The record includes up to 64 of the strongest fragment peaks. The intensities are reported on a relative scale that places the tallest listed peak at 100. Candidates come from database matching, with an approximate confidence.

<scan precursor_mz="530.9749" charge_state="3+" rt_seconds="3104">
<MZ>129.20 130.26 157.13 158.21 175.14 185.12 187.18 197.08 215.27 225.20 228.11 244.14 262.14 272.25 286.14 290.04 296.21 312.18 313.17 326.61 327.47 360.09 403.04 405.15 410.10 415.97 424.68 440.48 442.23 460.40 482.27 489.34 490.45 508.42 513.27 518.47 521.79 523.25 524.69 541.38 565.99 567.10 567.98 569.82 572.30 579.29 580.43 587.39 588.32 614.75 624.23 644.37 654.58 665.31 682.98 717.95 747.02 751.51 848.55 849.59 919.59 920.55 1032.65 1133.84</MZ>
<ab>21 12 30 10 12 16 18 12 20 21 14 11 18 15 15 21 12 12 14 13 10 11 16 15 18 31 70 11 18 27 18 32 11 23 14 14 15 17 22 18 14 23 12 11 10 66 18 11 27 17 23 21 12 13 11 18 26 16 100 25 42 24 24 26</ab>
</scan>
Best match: VGSTLTIAPYVVKDK 99%
Modifications: none
Precursor mass error: +0.0 ppm
Intensity explained: 45%
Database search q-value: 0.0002
Assignments: 129.20 -> a2 or y1-H2O | 157.13 -> b2 | 244.14 -> b3 | 262.14 -> y2 | 415.97 -> y7-H2O++ or y11+++ | 424.68 -> y7++ | 460.40 -> y8++ | 489.34 -> y4 | 490.45 -> y4 isotope | 541.38 -> b6-H2O | 588.32 -> y5 | 624.23 -> y11++ | 717.95 -> y13++ | 751.51 -> y6 | 848.55 -> y7 | 849.59 -> y7 isotope | 919.59 -> y8 | 920.55 -> y8 isotope | 1032.65 -> y9 | 1133.84 -> y10

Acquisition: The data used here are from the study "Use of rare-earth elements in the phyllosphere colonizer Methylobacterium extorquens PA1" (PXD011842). The specimen is from Methylorubrum extorquens PA1. Conditions of this sample: strain: PA1; material: bacterial cells. The digest was prepared with trypsin. Acquisition details: instrument Orbitrap Fusion, fragmentation HCD. Fragment tolerance: 0.5 m/z.